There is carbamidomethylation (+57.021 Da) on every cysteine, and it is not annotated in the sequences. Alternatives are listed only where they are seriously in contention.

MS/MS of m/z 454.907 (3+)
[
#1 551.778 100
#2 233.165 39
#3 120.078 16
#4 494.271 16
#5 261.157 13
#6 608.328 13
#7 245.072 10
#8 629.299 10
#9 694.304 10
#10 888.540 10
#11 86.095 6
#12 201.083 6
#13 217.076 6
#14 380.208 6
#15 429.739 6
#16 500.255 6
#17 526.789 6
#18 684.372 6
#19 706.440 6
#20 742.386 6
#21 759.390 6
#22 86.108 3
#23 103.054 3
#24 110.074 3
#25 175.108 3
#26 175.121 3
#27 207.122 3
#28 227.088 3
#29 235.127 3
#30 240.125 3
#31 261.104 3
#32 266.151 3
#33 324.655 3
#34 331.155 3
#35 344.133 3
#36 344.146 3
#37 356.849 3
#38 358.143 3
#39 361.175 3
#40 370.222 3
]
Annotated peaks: y1 +R (175.12), y6++ (380.21), y7++ +V (429.74), y8++ +E (494.27), y9++ +D (551.78), y10++ +I (608.33), b2 +FI (261.16), y4-NH3 (500.26), y5-NH3 (629.30), y6-NH3 (742.39), a2 (233.17), int. DEV (344.15), L/I immonium (86.10)
Putative peptide: FIDEVIEEGRR
P(correct): 0.99
Modifications: none; Elemental formula: C59H95N17O20; Theoretical neutral mass: 1361.6939 Da; Order not fixed by the main ion series: I6-R10

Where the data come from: Experimental condition: organism: Helicobacter pylori. Enzymatic digestion was performed using trypsin.